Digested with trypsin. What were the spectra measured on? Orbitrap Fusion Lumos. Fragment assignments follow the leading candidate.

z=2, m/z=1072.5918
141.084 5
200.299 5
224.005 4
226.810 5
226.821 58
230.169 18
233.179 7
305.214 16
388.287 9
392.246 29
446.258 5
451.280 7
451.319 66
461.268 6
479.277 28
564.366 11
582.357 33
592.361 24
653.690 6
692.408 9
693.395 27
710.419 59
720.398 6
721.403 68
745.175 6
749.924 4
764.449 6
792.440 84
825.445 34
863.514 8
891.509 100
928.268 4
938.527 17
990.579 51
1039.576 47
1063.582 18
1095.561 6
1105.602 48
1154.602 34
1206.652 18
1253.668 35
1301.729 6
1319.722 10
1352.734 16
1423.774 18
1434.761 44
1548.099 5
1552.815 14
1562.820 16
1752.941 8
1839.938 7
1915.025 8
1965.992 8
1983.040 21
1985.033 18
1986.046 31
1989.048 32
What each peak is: 451.319 y(1) +K(+304.21), 582.357 y(2) +M, 710.419 y(3) +Q, 825.445 y(4) +D, 938.527 y(5) +L, 1039.576 y(6) +T, 1154.602 y(7) +D, 1253.668 y(8) +V, 1352.734 y(9) +V, 1423.774 y(10) +A, 1552.815 y(11) +E, 1752.941 y(13) +SL, 392.246 b(1) +(+304.21)-S, 479.277 b(2) +S, 592.361 b(3) +L, 721.403 b(4) +E, 792.440 b(5) +A, 891.509 b(6) +V, 990.579 b(7) +V, 1105.602 b(8) +D, 1206.652 b(9) +T, 1434.761 b(11) +LD, 1562.820 b(12) +Q, 692.408 y(3)-H2O, 693.395 y(3)-NH3, 461.268 b(2)-H2O, 1301.729 b(10)-H2O, 451.280 a(2), 564.366 a(3), 764.449 a(5), 863.514 a(6), 1063.582 prec-H2O 2+, 305.214 cleaved tag
Rank 1: (+304.21)-SSLEAVVDTLDQMK(+304.21) (0.99)
Chemical formula: C80[13C]14H160N18[15N]4O31S; Monoisotopic mass: 2143.1692 Da; Order not shown by the fragments: none